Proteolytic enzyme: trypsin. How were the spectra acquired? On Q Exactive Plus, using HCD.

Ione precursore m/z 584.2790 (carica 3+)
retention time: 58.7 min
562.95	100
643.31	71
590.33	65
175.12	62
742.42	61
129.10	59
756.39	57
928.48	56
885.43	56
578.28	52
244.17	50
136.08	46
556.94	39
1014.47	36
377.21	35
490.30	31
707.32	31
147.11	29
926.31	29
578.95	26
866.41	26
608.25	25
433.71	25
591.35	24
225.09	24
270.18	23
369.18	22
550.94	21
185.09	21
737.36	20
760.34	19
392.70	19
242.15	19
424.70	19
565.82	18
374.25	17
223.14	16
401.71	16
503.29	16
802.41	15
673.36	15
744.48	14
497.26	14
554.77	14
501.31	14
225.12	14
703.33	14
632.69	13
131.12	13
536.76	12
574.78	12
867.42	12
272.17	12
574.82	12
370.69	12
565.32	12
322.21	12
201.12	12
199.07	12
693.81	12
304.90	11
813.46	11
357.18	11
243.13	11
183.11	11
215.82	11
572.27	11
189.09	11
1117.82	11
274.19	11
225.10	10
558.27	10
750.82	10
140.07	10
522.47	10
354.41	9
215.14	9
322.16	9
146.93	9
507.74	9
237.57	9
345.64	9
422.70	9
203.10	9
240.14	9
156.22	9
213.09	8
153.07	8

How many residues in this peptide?
Peptide length = 14 residues.

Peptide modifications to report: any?
Yes; oxidation on M9.

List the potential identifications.
EREIDLEEM[+15.9949]SEAKR 99%

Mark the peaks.
175.12 y1; 374.25 y3; 503.29 y4; 590.33 y5; 737.36 y6; 369.18 y6++; 866.41 y7; 433.71 y7++; 554.77 y9++; 643.31 b5; 322.16 b5++; 756.39 b6; 885.43 b7; 1014.47 b8; 507.74 b8++; 673.36 y6-CH4SO; 802.41 y7-CH4SO; 401.71 y7-CH4SO++; 424.70 y7-H2O++; 867.42 b7-H2O; 562.95 precursor-CH4SO+++; 578.28 precursor-H2O+++